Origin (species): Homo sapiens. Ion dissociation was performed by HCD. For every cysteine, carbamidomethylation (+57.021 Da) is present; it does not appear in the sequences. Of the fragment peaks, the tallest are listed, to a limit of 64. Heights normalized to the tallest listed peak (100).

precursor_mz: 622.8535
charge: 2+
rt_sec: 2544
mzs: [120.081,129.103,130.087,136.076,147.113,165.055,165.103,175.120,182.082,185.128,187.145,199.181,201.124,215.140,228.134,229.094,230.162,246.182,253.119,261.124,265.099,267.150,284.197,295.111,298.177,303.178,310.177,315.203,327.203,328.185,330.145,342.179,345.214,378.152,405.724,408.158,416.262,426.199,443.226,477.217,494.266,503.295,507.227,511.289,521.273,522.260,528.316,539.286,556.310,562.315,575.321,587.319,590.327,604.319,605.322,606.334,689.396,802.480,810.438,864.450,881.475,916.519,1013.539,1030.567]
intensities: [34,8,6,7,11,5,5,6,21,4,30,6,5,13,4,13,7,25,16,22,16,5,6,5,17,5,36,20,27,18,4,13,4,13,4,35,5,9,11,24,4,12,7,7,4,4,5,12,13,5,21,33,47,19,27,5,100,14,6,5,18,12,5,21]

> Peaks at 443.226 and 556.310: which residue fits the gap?
With a residue mass of 113.084, leucine or isoleucine (L/I) matches the gap of 113.084.

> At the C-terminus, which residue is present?
R (arginine).

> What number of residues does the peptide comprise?
Length: 11 residues.

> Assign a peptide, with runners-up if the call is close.
TLNNIVSSLQR
Confidence in the match: 0.99
Runners-up: nothing close

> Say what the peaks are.
175.120: y1, 303.178: y2, 416.262: y3, 503.295: y4, 590.327: y5, 689.396: y6, 802.480: y7, 916.519: y8, 1030.567: y9, 215.140: b2, 443.226: b4, 556.310: b5, 1013.539: y9-NH3, 426.199: b4-NH3, 539.286: b5-NH3, 187.145: a2, 528.316: a5, 327.203: NIV internal, 342.179: LNN internal

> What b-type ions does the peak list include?
b2, b4 and b5.

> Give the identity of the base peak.
Assignment for m/z 689.396: y6, i.e. the last 6 residues (VSSLQR), charge 1+.

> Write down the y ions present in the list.
y1, y2, y3, y4, y5, y6, y7, y8 and y9.